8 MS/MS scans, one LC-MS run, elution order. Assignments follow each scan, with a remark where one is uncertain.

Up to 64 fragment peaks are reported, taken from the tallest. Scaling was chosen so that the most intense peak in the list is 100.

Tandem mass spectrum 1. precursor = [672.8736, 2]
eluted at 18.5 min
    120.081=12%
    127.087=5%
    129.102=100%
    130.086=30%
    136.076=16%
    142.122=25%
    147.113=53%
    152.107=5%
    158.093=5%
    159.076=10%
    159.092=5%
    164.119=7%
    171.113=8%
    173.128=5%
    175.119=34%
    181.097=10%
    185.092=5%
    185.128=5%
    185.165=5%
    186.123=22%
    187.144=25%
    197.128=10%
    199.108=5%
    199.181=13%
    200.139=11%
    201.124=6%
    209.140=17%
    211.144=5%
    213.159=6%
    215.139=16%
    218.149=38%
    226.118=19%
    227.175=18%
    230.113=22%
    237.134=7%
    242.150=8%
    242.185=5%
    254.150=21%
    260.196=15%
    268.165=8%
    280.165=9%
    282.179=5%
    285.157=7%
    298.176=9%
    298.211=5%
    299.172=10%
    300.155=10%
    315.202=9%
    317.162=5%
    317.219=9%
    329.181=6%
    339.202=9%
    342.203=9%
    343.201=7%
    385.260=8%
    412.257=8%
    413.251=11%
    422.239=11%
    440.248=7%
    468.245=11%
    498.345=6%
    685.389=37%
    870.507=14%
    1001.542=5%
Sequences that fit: {"ITGAMGKPQLEAK via the M+1 peak": 0.99}
Explained peaks:
    120.081=12% none
    127.087=5% none
    129.102=100% y1-H2O
    130.086=30% y1-NH3
    136.076=16% none
    142.122=25% none
    147.113=53% y1
    152.107=5% none
    158.093=5% none
    159.076=10% none
    159.092=5% none
    164.119=7% none
    171.113=8% none
    173.128=5% none
    175.119=34% none
    181.097=10% none
    185.092=5% none
    185.128=5% none
    185.165=5% none
    186.123=22% none
    187.144=25% a2
    197.128=10% b2-H2O
    199.108=5% none
    199.181=13% none
    200.139=11% y2-H2O
    201.124=6% y2-NH3
    209.140=17% none
    211.144=5% none
    213.159=6% none
    215.139=16% b2
    218.149=38% y2
    226.118=19% none
    227.175=18% none
    230.113=22% int(TGA)
    237.134=7% none
    242.150=8% none
    242.185=5% none
    254.150=21% b3-H2O
    260.196=15% none
    268.165=8% none
    280.165=9% none
    282.179=5% none
    285.157=7% none
    298.176=9% none
    298.211=5% none
    299.172=10% none
    300.155=10% none
    315.202=9% a4
    317.162=5% int(MGK)
    317.219=9% none
    329.181=6% y3-H2O
    339.202=9% int(PQL)
    342.203=9% none
    343.201=7% b4
    385.260=8% none
    412.257=8% none
    413.251=11% none
    422.239=11% none
    440.248=7% none
    468.245=11% int(PQLE)
    498.345=6% none
    685.389=37% y6
    870.507=14% y8
    1001.542=5% y9

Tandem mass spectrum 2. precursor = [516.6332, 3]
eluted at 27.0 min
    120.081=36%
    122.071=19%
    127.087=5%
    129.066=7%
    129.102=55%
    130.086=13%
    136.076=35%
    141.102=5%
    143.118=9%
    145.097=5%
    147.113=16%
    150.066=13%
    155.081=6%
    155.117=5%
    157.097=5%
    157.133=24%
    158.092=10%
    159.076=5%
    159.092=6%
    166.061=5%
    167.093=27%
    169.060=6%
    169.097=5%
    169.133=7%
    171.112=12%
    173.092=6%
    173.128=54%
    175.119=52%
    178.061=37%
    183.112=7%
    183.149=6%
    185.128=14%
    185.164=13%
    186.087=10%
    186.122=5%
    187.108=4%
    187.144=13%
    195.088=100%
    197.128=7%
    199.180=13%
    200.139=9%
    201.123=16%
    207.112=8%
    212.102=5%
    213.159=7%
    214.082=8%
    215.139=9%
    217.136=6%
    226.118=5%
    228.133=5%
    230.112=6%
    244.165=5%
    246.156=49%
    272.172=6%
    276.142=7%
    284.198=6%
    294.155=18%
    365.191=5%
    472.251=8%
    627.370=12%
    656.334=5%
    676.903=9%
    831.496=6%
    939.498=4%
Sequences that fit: {"GHVAIITINRPEAR via the M+1 peak": 0.90}
Explained peaks:
    120.081=36% none
    122.071=19% none
    127.087=5% none
    129.066=7% none
    129.102=55% none
    130.086=13% none
    136.076=35% none
    141.102=5% none
    143.118=9% none
    145.097=5% none
    147.113=16% none
    150.066=13% none
    155.081=6% none
    155.117=5% none
    157.097=5% none
    157.133=24% none
    158.092=10% y1-NH3
    159.076=5% none
    159.092=6% none
    166.061=5% none
    167.093=27% a2
    169.060=6% none
    169.097=5% none
    169.133=7% none
    171.112=12% none
    173.092=6% none
    173.128=54% none
    175.119=52% y1
    178.061=37% none
    183.112=7% none
    183.149=6% none
    185.128=14% none
    185.164=13% none
    186.087=10% none
    186.122=5% none
    187.108=4% none
    187.144=13% none
    195.088=100% b2
    197.128=7% none
    199.180=13% none
    200.139=9% none
    201.123=16% none
    207.112=8% none
    212.102=5% none
    213.159=7% none
    214.082=8% none
    215.139=9% none
    217.136=6% none
    226.118=5% none
    228.133=5% none
    230.112=6% none
    244.165=5% none
    246.156=49% y2
    272.172=6% none
    276.142=7% b3-H2O
    284.198=6% int(VAI)
    294.155=18% b3
    365.191=5% b4
    472.251=8% y4
    627.370=12% y11(2+)
    656.334=5% none
    676.903=9% y12(2+)
    831.496=6% none
    939.498=4% y8-NH3

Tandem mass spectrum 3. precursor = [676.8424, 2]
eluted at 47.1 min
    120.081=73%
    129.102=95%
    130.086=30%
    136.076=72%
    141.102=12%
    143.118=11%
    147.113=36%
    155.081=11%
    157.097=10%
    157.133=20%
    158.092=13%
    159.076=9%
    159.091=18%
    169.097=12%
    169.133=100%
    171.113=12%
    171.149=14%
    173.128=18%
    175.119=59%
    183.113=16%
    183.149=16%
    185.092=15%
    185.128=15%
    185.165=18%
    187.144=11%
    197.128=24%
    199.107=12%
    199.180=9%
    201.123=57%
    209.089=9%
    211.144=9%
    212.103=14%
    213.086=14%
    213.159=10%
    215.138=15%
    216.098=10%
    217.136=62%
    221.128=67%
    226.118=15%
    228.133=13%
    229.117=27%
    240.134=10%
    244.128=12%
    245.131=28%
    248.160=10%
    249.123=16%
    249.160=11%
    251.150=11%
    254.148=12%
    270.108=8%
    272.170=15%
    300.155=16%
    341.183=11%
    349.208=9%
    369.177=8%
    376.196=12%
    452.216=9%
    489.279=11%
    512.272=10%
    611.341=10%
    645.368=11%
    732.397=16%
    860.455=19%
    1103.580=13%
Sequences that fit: unknown

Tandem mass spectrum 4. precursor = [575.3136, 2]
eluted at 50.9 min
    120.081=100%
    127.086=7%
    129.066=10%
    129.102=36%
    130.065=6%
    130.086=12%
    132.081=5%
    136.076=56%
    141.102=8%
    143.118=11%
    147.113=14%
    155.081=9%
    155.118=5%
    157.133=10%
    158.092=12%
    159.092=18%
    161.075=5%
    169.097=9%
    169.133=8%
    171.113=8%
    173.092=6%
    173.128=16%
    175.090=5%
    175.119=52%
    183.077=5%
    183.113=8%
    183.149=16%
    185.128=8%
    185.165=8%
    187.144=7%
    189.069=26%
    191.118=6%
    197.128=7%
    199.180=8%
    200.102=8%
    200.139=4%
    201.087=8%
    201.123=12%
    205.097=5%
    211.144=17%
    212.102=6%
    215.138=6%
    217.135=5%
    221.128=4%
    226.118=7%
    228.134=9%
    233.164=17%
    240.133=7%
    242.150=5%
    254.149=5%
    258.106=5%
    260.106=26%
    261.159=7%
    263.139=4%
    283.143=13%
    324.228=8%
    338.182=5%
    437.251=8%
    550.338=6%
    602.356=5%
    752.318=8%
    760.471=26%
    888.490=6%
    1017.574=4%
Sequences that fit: {"MGAEPLIVYR via the M+1 peak": 0.99}
Explained peaks:
    120.081=100% none
    127.086=7% none
    129.066=10% none
    129.102=36% none
    130.065=6% none
    130.086=12% none
    132.081=5% none
    136.076=56% Y immonium
    141.102=8% none
    143.118=11% none
    147.113=14% none
    155.081=9% none
    155.118=5% none
    157.133=10% none
    158.092=12% y1-NH3
    159.092=18% none
    161.075=5% a2
    169.097=9% none
    169.133=8% none
    171.113=8% none
    173.092=6% none
    173.128=16% none
    175.090=5% none
    175.119=52% y1
    183.077=5% none
    183.113=8% none
    183.149=16% none
    185.128=8% none
    185.165=8% none
    187.144=7% none
    189.069=26% b2
    191.118=6% none
    197.128=7% none
    199.180=8% none
    200.102=8% none
    200.139=4% none
    201.087=8% none
    201.123=12% none
    205.097=5% none
    211.144=17% none
    212.102=6% none
    215.138=6% none
    217.135=5% none
    221.128=4% none
    226.118=7% none
    228.134=9% none
    233.164=17% none
    240.133=7% none
    242.150=5% none
    254.149=5% none
    258.106=5% none
    260.106=26% b3
    261.159=7% none
    263.139=4% none
    283.143=13% none
    324.228=8% int(PLI)
    338.182=5% y2
    437.251=8% y3
    550.338=6% y4
    602.356=5% none
    752.318=8% none
    760.471=26% y6
    888.490=6% none
    1017.574=4% y9

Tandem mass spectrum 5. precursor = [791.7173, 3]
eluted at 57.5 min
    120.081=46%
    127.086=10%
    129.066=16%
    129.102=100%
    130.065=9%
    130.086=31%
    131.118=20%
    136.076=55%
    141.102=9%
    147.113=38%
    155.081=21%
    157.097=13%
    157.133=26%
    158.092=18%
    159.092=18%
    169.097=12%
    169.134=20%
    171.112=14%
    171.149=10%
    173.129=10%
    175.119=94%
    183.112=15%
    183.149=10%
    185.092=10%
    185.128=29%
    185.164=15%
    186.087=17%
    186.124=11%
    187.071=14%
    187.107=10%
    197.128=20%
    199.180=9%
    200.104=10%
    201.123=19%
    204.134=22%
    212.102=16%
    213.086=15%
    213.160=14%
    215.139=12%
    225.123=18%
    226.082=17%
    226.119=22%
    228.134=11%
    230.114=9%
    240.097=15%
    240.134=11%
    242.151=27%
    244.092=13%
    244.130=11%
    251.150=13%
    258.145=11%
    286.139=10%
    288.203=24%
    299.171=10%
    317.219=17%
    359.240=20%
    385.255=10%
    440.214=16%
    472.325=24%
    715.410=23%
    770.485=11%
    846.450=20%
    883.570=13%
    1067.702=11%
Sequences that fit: {"LQGSHFANTEQANQMNELALR via the M+1 peak": 0.70, "LQGSHFAN[+0.9840]TEQANQMNELALR": 0.05, "LQGSHFANTEQAN[+0.9840]QMNELALR": 0.05, "anything else": 0.20}
Deamidation and a 13C precursor both add about 1 Da.
Explained peaks (first sequence):
    120.081=46% F immonium
    127.086=10% none
    129.066=16% none
    129.102=100% none
    130.065=9% none
    130.086=31% none
    131.118=20% none
    136.076=55% none
    141.102=9% none
    147.113=38% none
    155.081=21% none
    157.097=13% none
    157.133=26% none
    158.092=18% y1-NH3
    159.092=18% none
    169.097=12% none
    169.134=20% none
    171.112=14% none
    171.149=10% none
    173.129=10% none
    175.119=94% y1
    183.112=15% none
    183.149=10% none
    185.092=10% none
    185.128=29% none
    185.164=15% none
    186.087=17% none
    186.124=11% none
    187.071=14% none
    187.107=10% none
    197.128=20% none
    199.180=9% none
    200.104=10% none
    201.123=19% none
    204.134=22% none
    212.102=16% none
    213.086=15% none
    213.160=14% none
    215.139=12% none
    225.123=18% b2-NH3
    226.082=17% none
    226.119=22% none
    228.134=11% none
    230.114=9% none
    240.097=15% none
    240.134=11% none
    242.151=27% b2
    244.092=13% none
    244.130=11% none
    251.150=13% none
    258.145=11% none
    286.139=10% none
    288.203=24% y2
    299.171=10% b3
    317.219=17% none
    359.240=20% y3
    385.255=10% none
    440.214=16% none
    472.325=24% y4
    715.410=23% y6
    770.485=11% none
    846.450=20% y7
    883.570=13% none
    1067.702=11% none

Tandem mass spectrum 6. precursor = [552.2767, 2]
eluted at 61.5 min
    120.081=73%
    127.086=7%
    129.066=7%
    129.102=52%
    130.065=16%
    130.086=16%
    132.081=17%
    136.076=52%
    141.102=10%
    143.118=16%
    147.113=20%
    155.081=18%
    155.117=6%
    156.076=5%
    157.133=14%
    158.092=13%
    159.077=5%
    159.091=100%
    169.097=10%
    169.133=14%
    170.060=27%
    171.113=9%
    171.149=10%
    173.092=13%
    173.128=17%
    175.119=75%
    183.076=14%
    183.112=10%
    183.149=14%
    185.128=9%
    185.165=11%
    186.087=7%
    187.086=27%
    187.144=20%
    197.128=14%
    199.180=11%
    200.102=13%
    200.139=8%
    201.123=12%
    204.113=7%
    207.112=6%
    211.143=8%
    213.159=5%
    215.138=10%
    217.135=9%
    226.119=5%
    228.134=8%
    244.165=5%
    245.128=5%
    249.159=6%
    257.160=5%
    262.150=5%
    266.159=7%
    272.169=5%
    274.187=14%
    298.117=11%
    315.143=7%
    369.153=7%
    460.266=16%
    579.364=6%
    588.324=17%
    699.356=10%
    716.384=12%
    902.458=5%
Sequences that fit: {"EAWQQWVR via the M+1 peak": 0.99}
Explained peaks:
    120.081=73% none
    127.086=7% none
    129.066=7% none
    129.102=52% none
    130.065=16% none
    130.086=16% none
    132.081=17% none
    136.076=52% none
    141.102=10% none
    143.118=16% none
    147.113=20% none
    155.081=18% none
    155.117=6% none
    156.076=5% none
    157.133=14% none
    158.092=13% y1-NH3
    159.077=5% none
    159.091=100% W immonium
    169.097=10% none
    169.133=14% none
    170.060=27% none
    171.113=9% none
    171.149=10% none
    173.092=13% a2
    173.128=17% none
    175.119=75% y1
    183.076=14% b2-H2O
    183.112=10% none
    183.149=14% none
    185.128=9% none
    185.165=11% none
    186.087=7% none
    187.086=27% none
    187.144=20% none
    197.128=14% none
    199.180=11% none
    200.102=13% none
    200.139=8% none
    201.123=12% none
    204.113=7% none
    207.112=6% none
    211.143=8% none
    213.159=5% none
    215.138=10% none
    217.135=9% none
    226.119=5% none
    228.134=8% none
    244.165=5% none
    245.128=5% none
    249.159=6% none
    257.160=5% y2-NH3
    262.150=5% none
    266.159=7% none
    272.169=5% none
    274.187=14% y2
    298.117=11% none
    315.143=7% none
    369.153=7% b3-H2O
    460.266=16% y3
    579.364=6% none
    588.324=17% y4
    699.356=10% y5-NH3
    716.384=12% y5
    902.458=5% y6

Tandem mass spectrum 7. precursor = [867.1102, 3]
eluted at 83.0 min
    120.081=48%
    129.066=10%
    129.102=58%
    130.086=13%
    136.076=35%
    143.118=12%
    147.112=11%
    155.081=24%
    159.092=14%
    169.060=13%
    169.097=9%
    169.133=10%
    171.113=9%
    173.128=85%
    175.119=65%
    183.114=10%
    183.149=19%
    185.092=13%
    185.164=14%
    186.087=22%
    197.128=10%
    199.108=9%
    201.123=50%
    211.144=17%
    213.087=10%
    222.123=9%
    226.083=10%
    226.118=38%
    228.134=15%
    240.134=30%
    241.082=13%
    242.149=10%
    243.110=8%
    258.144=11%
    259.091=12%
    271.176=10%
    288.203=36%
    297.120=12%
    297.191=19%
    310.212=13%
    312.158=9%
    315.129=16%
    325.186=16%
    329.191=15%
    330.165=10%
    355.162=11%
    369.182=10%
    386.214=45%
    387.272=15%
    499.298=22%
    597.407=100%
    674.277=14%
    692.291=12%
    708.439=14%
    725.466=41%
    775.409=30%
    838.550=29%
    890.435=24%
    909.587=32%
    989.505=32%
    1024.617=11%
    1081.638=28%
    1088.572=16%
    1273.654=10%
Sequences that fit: {"EKDGFDPGAVTTGNQGDAIQPLVLR via the M+1 peak": 0.85, "anything else": 0.15}
Explained peaks:
    120.081=48% F immonium
    129.066=10% none
    129.102=58% none
    130.086=13% none
    136.076=35% none
    143.118=12% none
    147.112=11% none
    155.081=24% none
    159.092=14% none
    169.060=13% none
    169.097=9% none
    169.133=10% none
    171.113=9% none
    173.128=85% none
    175.119=65% y1
    183.114=10% none
    183.149=19% none
    185.092=13% none
    185.164=14% none
    186.087=22% none
    197.128=10% none
    199.108=9% none
    201.123=50% none
    211.144=17% none
    213.087=10% none
    222.123=9% none
    226.083=10% none
    226.118=38% int(PGA)
    228.134=15% int(GAV)
    240.134=30% b2-H2O
    241.082=13% none
    242.149=10% none
    243.110=8% none
    258.144=11% b2
    259.091=12% none
    271.176=10% y2-NH3
    288.203=36% y2
    297.120=12% none
    297.191=19% none
    310.212=13% int(PLV)
    312.158=9% none
    315.129=16% none
    325.186=16% int(PGAV)
    329.191=15% none
    330.165=10% none
    355.162=11% b3-H2O
    369.182=10% none
    386.214=45% none
    387.272=15% y3
    499.298=22% none
    597.407=100% y5
    674.277=14% b6-H2O
    692.291=12% b6
    708.439=14% y6-NH3
    725.466=41% y6
    775.409=30% none
    838.550=29% y7
    890.435=24% none
    909.587=32% y8
    989.505=32% none
    1024.617=11% y9
    1081.638=28% y10
    1088.572=16% none
    1273.654=10% none

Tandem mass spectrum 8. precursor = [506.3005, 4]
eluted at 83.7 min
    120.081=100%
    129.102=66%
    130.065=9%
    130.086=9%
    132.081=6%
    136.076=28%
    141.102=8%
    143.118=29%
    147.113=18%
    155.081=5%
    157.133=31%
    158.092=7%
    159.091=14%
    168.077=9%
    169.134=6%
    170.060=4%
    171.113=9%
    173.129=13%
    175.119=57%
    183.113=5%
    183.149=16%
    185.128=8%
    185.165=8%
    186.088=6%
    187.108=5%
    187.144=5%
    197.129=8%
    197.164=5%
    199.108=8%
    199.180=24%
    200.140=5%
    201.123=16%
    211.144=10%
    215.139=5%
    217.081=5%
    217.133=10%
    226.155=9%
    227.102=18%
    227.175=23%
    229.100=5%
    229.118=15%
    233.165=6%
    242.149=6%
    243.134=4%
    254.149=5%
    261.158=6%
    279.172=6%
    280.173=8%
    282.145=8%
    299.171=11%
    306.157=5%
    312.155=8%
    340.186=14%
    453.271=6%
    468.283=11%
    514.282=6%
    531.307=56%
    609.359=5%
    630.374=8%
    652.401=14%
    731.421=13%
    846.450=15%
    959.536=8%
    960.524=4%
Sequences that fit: {"AIKPEILQGIIDTVPMKR": 0.90}
Explained peaks:
    120.081=100% none
    129.102=66% none
    130.065=9% none
    130.086=9% none
    132.081=6% none
    136.076=28% none
    141.102=8% none
    143.118=29% none
    147.113=18% none
    155.081=5% none
    157.133=31% a2
    158.092=7% y1-NH3
    159.091=14% none
    168.077=9% none
    169.134=6% none
    170.060=4% none
    171.113=9% none
    173.129=13% none
    175.119=57% y1
    183.113=5% none
    183.149=16% none
    185.128=8% b2
    185.165=8% none
    186.088=6% none
    187.108=5% none
    187.144=5% none
    197.129=8% b4-NH3(2+)
    197.164=5% none
    199.108=8% none
    199.180=24% none
    200.140=5% none
    201.123=16% none
    211.144=10% none
    215.139=5% none
    217.081=5% none
    217.133=10% none
    226.155=9% none
    227.102=18% none
    227.175=23% none
    229.100=5% none
    229.118=15% none
    233.165=6% none
    242.149=6% none
    243.134=4% none
    254.149=5% none
    261.158=6% b5-H2O(2+)
    279.172=6% none
    280.173=8% none
    282.145=8% none
    299.171=11% int(LQG)
    306.157=5% none
    312.155=8% none
    340.186=14% int(PEI)
    453.271=6% int(PEIL)
    468.283=11% int(IKPE)
    514.282=6% y4-NH3
    531.307=56% y4
    609.359=5% none
    630.374=8% y5
    652.401=14% b6
    731.421=13% y6
    846.450=15% y7
    959.536=8% y8
    960.524=4% none

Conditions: Sample conditions: organism: wastewater treatment plant microbial community; extract: total protein, tryptic peptides. Digestion protease: trypsin. Instrument: Q Exactive Plus; fragmentation: HCD.